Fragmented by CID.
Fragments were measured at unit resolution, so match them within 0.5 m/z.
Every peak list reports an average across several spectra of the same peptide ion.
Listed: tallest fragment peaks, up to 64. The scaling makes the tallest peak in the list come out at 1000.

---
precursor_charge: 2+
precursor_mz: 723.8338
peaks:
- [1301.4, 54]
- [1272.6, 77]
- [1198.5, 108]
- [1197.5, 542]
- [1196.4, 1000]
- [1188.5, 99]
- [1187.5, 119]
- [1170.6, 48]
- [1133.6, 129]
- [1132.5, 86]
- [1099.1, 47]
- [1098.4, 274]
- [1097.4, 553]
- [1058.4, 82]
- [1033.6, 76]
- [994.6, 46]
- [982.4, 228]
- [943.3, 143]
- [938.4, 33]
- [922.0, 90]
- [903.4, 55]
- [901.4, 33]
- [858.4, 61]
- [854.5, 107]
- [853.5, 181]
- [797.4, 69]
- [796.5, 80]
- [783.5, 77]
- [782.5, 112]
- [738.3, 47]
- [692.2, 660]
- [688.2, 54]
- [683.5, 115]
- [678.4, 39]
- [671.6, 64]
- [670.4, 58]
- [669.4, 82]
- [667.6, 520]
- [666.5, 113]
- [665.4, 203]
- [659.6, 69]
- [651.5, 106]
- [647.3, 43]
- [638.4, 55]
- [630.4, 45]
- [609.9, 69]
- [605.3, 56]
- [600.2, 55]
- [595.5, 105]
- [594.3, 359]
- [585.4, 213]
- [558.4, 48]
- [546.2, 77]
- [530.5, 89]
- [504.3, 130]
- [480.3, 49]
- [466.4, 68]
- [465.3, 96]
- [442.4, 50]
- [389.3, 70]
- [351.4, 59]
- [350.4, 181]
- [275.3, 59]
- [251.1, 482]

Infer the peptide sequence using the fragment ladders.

The 2+ precursor at m/z 723.8338 corresponds to a neutral mass of 1445.653 Da.

y ions: C-terminus first, starting mass water plus a proton (19.018):
y? 389.3: +370.3 = a stretch of undetermined residues
y? 504.3: +115.0 = D
y? 651.5: +147.2 = maybe F, or M(+15.99)
y? 782.5: +131.0 = M
y? 853.5: +71.0 = A
y? 982.4: +128.9 = E
y? 1097.4: +115.0 = D
y? 1196.4: +99.0 = V
MH+ - last y ion: 250.3 = possibly C + F, or C + M(+15.99), or H + L/I, or S + Y (order not shown)

b series (read from the N-terminus; start 1.007, a proton):
b2 251.1: +250.1 = possibly C + F, or C + M(+15.99), or H + L/I, or S + Y (order not shown)
b3 350.4: +99.3 = V
b4 465.3: +114.9 = D
b5 594.3: +129.0 = E
b6 665.4: +71.1 = A
b7 796.5: +131.1 = M
b8 943.3: +146.8 = maybe F, or M(+15.99)
b9 1058.4: +115.1 = D
b10 1187.5: +129.1 = E
End of the b ladder to MH+ - H2O: 241.1 = possibly K/Q + L/I (order not shown)

Reading, N- to C-terminus: [250.1 Da]VDEAM[146.8 Da]DE[241.1 Da] (unresolved stretches are given as masses).

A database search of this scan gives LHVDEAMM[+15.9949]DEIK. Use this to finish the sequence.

- LH: calculated 250.143, observed 250.1
- M[+15.9949]: calculated 147.035, observed 146.8
- IK: calculated 241.179, observed 241.1
Calculated mass 1445.653 Da; observed 1445.653 Da.

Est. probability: 0.90
Runners-up: LHVDEAM[+15.9949]MDEIK 0.05
Assignments (top candidate): y_10 = 1196.4; y_9 = 1097.4; y_10 M+1 = 1197.5; y_11²⁺ = 667.6; b_2 = 251.1; b_5 = 594.3; y_9 M+1 = 1098.4; y_8 = 982.4; b_6 = 665.4; b_3 = 350.4; y_7 = 853.5; b_8 = 943.3; y_4 = 504.3; b_10 = 1187.5; b_6 M+1 = 666.5; y_6 = 782.5; y_7 M+1 = 854.5; y_5 = 651.5; b_10 M+1 = 1188.5; b_4 = 465.3; b_9 = 1058.4; b_7 = 796.5; a_11 = 1272.6; y_3 = 389.3; b_3 M+1 = 351.4; b_6-H2O = 647.3